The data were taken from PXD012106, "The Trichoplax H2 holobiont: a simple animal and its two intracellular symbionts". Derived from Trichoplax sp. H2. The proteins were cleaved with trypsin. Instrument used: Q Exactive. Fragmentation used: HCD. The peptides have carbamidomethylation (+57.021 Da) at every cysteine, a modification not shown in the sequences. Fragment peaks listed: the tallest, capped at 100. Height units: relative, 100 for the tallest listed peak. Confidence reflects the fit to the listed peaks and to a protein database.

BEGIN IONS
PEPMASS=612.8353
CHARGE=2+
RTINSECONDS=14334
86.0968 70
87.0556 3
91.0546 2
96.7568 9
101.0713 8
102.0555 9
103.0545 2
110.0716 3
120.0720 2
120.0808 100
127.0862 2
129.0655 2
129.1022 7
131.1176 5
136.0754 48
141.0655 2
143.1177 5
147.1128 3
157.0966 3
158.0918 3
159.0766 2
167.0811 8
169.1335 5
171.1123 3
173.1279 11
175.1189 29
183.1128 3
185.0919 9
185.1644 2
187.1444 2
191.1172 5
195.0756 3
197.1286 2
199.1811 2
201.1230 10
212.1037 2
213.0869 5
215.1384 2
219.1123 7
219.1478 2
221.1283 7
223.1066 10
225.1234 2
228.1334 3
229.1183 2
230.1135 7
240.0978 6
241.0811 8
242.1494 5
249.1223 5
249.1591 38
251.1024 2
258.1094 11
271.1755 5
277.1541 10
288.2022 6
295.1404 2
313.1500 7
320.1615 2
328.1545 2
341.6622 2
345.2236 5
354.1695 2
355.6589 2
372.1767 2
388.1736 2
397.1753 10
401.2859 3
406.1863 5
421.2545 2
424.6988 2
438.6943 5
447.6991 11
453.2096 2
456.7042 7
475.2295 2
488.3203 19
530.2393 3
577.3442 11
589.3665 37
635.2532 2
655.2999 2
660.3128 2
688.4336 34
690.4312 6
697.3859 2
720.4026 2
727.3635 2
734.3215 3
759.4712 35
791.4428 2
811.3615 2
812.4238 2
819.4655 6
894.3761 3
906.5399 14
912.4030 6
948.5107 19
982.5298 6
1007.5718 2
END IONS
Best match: YIEELGVFVR, 0.99
Mods: none; Formula: C58H89N13O16; Monoisotopic mass: 1223.6550 Da; Explained intensity: 45%; Cleavages seen: 6 of 9; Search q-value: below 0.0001; From protein: Cytosol aminopeptidase domain-containing protein (TRIADDRAFT_64124, B3S3I0); Residues: 147-156
Identified fragments: 175.1189 = y1 | 421.2545 = y3 | 577.3442 = y5 | 690.4312 = y6 | 819.4655 = y7 | 948.5107 = y8 | 277.1541 = b2 | 158.0918 = y1-NH3 | 249.1591 = a2 | 129.1022 = int. GV-CO | 143.1177 = int. LG-CO | 157.0966 = int. GV | 171.1123 = int. LG | 372.1767 = int. IEE | 86.0968 = Imm-L/I | 102.0555 = Imm-E | 120.0808 = Imm-F | 136.0754 = Imm-Y